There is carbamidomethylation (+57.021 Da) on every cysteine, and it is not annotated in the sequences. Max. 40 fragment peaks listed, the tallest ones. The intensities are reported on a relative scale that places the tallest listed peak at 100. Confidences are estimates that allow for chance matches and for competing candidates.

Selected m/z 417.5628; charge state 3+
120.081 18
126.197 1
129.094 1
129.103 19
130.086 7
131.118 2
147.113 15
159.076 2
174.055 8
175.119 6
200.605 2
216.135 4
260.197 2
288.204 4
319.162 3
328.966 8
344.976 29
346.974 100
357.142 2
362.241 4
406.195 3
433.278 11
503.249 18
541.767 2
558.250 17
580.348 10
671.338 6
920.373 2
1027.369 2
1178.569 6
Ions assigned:
147.113 y1
362.241 y3
433.278 y4
580.348 y5
558.250 b5
671.338 b6
129.103 y1-18
130.086 y1-17
120.081 b2-18^2
Best hit: KQGEDIFASKK (confidence 99%)
Mods: none
Elemental formula: C55H91N15O18
Monoisotopic mass: 1249.6667 Da
Precursor mass error: -0.1 ppm
Share of listed intensity explained: 34%
Backbone bonds with an ion: 5 of 10
Precursor neutral mass: 1249.667 Da
Residues whose order the peaks leave open: K1-D5, S9-K10

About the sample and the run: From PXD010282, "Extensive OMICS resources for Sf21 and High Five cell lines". The study covers Spodoptera frugiperda and Trichoplusia ni. Conditions of this sample: strain: High Five; material: cells; extract: tryptic peptides, high pH reversed-phase prefractionated; method: MaxQuant Andromeda peak list, HCD FTMS. Proteolysis was carried out with trypsin. Multiply charged fragments may be listed at their singly charged m/z, since the data were charge-deconvoluted.